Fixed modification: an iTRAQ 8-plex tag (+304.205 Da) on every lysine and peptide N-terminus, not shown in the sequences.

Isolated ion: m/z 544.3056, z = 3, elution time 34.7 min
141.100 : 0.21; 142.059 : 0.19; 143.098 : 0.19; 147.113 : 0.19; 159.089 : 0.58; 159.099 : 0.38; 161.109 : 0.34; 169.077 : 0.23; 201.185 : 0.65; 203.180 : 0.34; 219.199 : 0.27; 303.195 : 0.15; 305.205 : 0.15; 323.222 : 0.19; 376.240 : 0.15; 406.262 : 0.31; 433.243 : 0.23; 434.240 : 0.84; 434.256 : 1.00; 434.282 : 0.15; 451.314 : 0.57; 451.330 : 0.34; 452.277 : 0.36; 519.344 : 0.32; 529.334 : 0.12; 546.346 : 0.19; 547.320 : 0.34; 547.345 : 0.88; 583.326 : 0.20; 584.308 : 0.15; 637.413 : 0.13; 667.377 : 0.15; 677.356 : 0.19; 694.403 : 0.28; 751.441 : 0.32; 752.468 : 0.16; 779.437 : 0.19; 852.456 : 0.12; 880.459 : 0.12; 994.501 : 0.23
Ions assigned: y1 +K (451.314), y2 +W (637.413), b1 +E (434.256), b2 +L (547.345), b3 +F (694.403), b4 +G (751.441), b5 +E (880.459), b6 +N (994.501), y1-NH3 (434.282), b2-H2O (529.334), a1 (406.262), a2 (519.344), imm(W) (159.089)
Best candidate: ELFGENWK
Confidence in the match: 99%
Modified residues: only the fixed ones | Formula: C62[13C]14H115N17[15N]2O20 | Monoisotopic mass: 1629.8976 Da | Backbone bonds with an ion: 7 of 7 | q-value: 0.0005 | From protein: Replication factor C small subunit (TEU_01085, A0A097QRF1) | Taxon: Thermococcus eurythermalis | Order not fixed by the main ion series: none

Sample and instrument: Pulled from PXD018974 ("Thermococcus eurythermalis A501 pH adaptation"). The origin of the sample is Thermococcus eurythermalis. Cells lysed in urea/thiourea/CHAPS buffer, reduced, alkylated and acetone-precipitated; trypsin digest; 8-plex iTRAQ labelling; SCX fractionation into 20 fractions; nano-LC C18 reversed-phase, TripleTOF 5600, IDA positive mode. Sample conditions: strain: A501; material: cells; medium: Thermococcales rich medium; time: mid-exponential phase; mixed conditions: pH 4, pH 7 (control), pH 9; genome: CP008887-CP008888. The protease here was trypsin. Spectra from TripleTOF 5600.